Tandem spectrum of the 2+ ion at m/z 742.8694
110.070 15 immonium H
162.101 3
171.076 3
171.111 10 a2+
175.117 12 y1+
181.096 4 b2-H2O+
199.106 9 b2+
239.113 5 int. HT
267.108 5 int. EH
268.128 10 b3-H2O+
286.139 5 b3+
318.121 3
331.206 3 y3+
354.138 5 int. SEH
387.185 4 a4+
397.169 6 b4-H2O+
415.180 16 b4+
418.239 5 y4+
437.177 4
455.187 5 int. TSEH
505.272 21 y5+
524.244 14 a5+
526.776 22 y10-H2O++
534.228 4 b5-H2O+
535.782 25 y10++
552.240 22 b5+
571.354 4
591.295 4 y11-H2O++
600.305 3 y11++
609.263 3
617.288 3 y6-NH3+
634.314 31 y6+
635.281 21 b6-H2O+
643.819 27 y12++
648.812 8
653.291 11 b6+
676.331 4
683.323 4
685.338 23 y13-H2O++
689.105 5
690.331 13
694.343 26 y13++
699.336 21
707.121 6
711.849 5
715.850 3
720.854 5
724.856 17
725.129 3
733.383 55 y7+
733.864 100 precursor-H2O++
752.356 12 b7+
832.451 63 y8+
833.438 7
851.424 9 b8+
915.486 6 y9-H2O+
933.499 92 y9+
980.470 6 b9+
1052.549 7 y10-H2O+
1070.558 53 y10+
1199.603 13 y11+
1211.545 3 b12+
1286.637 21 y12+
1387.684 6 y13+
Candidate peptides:
* PTSEHTVVESSGVR	0.99
Modified residues: none
Molecular formula: C61H101N19O24
Theoretical neutral mass: 1483.7267 Da
Error: -1.6 ppm
Cleavages seen: 13 of 13
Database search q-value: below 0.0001
Precursor neutral mass: 1483.724 Da
Stretches of unproven order: none

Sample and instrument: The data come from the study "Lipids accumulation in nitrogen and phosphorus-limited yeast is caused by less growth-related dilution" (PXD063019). The study covers Yarrowia lipolytica and Rhodotorula toruloides. Sample conditions: strain: IFO0880; material: cells; method: label-free data-dependent acquisition, Orbitrap Fusion Lumos. Peptides were produced with trypsin as the protease. Fragmentation was carried out by HCD.